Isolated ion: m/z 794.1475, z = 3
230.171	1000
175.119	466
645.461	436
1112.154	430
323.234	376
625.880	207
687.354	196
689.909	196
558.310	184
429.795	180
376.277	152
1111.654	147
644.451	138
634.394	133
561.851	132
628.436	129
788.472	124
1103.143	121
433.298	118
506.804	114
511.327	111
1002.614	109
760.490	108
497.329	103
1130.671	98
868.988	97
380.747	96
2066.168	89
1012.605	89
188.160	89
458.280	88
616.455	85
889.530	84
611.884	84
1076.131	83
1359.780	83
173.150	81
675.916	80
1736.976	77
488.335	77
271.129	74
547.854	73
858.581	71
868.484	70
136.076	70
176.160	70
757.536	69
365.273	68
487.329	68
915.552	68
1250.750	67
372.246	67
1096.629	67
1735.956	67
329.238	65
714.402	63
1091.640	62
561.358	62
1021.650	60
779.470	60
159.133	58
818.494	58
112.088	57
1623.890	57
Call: [+229.1629]-GK[+229.1629]LTYTQQLEDLK[+229.1629]R
Match probability: 99%
Could also be: none close
Modifications: a TMT 6/10/11-plex tag on the N-terminus, a TMT 6/10/11-plex tag on K2 and a TMT 6/10/11-plex tag on K13
Chemical formula: C98[13C]12H185N24[15N]3O30
Calculated monoisotopic mass: 2379.4094 Da
Precursor mass error: +4.7 ppm
Cleavages seen: 11 of 13
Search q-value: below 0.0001
Protein: Myosin-7 (Myh7, Q91Z83)
Observed mass: 2379.421 Da
Order not fixed by the main ion series: G1-K2, L12-K13
Interpreted peaks:
230.171	1000 intact tag
175.119	466 y1
645.461	436 y3
1112.154	430 n/a
323.234	376 y3^2
625.880	207 b7^2
687.354	196 n/a
689.909	196 b8^2
558.310	184 n/a
429.795	180 b4^2
376.277	152 n/a
1111.654	147 n/a
644.451	138 b2
634.394	133 n/a
561.851	132 b6^2
628.436	129 y3-NH3
788.472	124 precursor-NH3^3
1103.143	121 n/a
433.298	118 n/a
506.804	114 n/a
511.327	111 b5^2
1002.614	109 y6
760.490	108 y4
497.329	103 n/a
1130.671	98 y7
868.988	97 y12^2
380.747	96 y4^2
2066.168	89 n/a
1012.605	89 n/a
188.160	89 n/a
458.280	88 n/a
616.455	85 a2
889.530	84 y5
611.884	84 n/a
1076.131	83 n/a
1359.780	83 y9
173.150	81 n/a
675.916	80 n/a
1736.976	77 y12
488.335	77 n/a
271.129	74 n/a
547.854	73 n/a
858.581	71 b4
868.484	70 b11^2
136.076	70 immonium Y
176.160	70 n/a
757.536	69 b3
365.273	68 n/a
487.329	68 n/a
915.552	68 n/a
1250.750	67 b7
372.246	67 n/a
1096.629	67 n/a
1735.956	67 b11
329.238	65 n/a
714.402	63 n/a
1091.640	62 n/a
561.358	62 n/a
1021.650	60 b5
779.470	60 n/a
159.133	58 n/a
818.494	58 n/a
112.088	57 immonium R-NH3
1623.890	57 y11

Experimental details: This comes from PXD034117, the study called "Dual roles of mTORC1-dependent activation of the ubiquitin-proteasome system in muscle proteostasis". Organism: Mus musculus. Conditions of this sample: material: skeletal muscle. Digested with trypsin. Measured on Q Exactive HF.